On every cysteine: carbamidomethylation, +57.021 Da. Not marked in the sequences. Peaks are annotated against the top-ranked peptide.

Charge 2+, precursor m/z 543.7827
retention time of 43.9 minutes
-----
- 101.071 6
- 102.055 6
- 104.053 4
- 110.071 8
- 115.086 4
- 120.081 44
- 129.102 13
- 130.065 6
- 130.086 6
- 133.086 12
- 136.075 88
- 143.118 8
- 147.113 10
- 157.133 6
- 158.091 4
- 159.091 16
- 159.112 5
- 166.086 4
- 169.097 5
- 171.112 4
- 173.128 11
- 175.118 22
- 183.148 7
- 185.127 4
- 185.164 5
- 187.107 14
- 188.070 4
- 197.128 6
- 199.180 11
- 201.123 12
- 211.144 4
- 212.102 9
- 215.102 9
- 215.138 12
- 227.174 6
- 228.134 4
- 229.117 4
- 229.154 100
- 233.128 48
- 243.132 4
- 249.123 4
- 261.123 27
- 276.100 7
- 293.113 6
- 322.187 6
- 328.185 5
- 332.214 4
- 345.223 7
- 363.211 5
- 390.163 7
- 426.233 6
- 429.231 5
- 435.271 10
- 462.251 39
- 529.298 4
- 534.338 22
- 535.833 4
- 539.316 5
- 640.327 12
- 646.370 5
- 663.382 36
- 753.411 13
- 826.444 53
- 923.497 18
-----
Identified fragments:
| m/z | ion |
|---|---|
| 175.12 | y1+ |
| 322.19 | y2+ |
| 435.27 | y3+ |
| 534.34 | y4+ |
| 663.38 | y5+ |
| 826.44 | y6+ |
| 923.50 | y7+ |
| 462.25 | y7++ |
| 261.12 | b2+ |
| 158.09 | y1-NH3+ |
| 233.13 | a2+ |
| 201.12 | int EV-CO |
| 229.12 | int EV |
| 293.11 | int YE |
| 390.16 | int PYE |
| 102.06 | Imm-E |
| 120.08 | Imm-F |
| 136.08 | Imm-Y |
Possible sequences:
1. YPYEVLFR - 0.99
PTMs: none; Elemental formula: C54H75N11O13; Calculated mass: 1085.5546 Da; Matched intensity: 52%; Backbone bonds with an ion: 7 of 7; Order taken from the database: none

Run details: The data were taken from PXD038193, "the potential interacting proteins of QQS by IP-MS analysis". Organism: Arabidopsis thaliana. Peptides were generated by digestion with trypsin. How were the spectra acquired? On LTQ, using HCD.